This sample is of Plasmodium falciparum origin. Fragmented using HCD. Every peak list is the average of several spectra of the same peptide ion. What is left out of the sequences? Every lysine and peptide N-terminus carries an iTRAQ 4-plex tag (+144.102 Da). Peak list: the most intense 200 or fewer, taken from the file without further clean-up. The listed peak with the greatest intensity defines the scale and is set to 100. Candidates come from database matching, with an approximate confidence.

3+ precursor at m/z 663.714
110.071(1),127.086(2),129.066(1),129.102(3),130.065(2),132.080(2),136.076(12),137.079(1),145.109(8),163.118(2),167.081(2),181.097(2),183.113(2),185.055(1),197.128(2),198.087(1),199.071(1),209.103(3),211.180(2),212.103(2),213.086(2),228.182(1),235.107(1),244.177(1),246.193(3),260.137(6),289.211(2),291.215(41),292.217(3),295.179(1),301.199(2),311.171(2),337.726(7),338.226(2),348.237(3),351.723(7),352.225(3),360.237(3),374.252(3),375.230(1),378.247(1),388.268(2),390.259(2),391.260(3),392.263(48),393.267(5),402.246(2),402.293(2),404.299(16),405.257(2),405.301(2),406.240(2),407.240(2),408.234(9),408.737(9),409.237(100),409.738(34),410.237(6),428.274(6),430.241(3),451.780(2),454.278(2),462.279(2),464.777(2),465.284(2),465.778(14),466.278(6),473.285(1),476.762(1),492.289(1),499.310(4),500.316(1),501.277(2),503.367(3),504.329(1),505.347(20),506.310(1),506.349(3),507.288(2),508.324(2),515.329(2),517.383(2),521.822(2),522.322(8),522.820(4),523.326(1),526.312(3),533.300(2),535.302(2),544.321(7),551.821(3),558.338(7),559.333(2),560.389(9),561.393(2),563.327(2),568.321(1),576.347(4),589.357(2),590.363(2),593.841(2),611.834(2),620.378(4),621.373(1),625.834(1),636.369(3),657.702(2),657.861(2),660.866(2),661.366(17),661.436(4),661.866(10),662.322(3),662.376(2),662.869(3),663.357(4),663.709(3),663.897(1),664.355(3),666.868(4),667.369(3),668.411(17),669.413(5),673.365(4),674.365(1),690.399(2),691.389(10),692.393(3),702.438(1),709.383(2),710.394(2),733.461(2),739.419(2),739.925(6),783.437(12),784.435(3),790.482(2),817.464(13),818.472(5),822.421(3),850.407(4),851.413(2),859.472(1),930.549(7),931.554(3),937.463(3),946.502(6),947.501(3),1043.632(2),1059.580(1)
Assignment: DKGIDILYDYITK
Estimated confidence: 99%
Bond coverage: 11 of 12; Order taken from the database: K2-G3
Interpreted peaks:
291.215: y1
392.263: y2
505.347: y3
668.411: y4
783.437: y5
946.502: y6
1059.580: y7
260.137: b1
589.357: b3
295.179: b3²⁺
702.438: b4
351.723: b4²⁺
817.464: b5
409.237: b5²⁺
930.549: b6
465.778: b6²⁺
1043.632: b7
522.322: b7²⁺
661.366: b9²⁺
374.252: y2-H2O
663.709: precursor³⁺
558.338: int(KGID)
136.076: imm. Y
145.109: tag ion
137.079: imm. Y 13C
292.217: y1 13C
352.225: b4²⁺ 13C
393.267: y2 13C
409.738: b5²⁺ 13C
410.237: b5²⁺ 13C2
466.278: b6²⁺ 13C
506.349: y3 13C
522.820: b7²⁺ 13C
523.326: b7²⁺ 13C2
559.333: int(KGID) 13C
661.866: b9²⁺ 13C
662.376: b9²⁺ 13C2
669.413: y4 13C
784.435: y5 13C
818.472: b5 13C
931.554: b6 13C
947.501: y6 13C